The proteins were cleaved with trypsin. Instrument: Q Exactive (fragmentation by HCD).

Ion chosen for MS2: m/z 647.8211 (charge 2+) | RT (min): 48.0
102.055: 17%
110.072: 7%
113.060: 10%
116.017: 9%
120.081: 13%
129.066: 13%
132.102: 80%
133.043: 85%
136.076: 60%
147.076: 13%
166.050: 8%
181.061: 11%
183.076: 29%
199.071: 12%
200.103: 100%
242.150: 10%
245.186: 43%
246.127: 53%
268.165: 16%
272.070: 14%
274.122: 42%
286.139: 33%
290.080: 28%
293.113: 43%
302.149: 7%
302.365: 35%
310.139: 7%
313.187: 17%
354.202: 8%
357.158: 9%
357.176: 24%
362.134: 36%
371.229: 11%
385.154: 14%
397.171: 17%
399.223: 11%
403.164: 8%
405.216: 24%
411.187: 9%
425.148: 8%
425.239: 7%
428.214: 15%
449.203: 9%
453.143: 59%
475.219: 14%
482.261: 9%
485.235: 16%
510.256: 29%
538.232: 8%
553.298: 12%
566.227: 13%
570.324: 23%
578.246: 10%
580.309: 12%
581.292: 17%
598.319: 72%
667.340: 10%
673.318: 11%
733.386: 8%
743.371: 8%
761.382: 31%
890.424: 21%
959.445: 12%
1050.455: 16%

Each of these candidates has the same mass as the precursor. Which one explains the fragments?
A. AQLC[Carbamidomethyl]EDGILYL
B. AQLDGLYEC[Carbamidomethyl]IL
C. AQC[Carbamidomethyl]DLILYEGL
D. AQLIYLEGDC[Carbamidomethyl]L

B
Matching b and y ions: 3 for A, 11 for B, 2 for C and 3 for D.

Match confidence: confident, 99%
Interpreted peaks:
200.10,b2
133.04,immonium C(cam)
132.10,y1
598.32,b6
136.08,immonium Y
453.14,internal YEC[Carbamidomethyl]
245.19,y2
286.14,internal LDG
761.38,b7
183.08,b2-NH3
405.22,y3
357.18,internal QLD
570.32,a6
890.42,b8
102.06,immonium E
581.29,b6-NH3
313.19,b3
485.24,b5
1050.46,b9
428.21,b4
385.15,internal EC[Carbamidomethyl]I-H2O
566.23,internal LYEC[Carbamidomethyl]
580.31,b6-H2O
399.22,internal LDGL
411.19,b4-NH3
449.20,internal DGLY
743.37,b7-H2O
733.39,a7
403.16,internal EC[Carbamidomethyl]I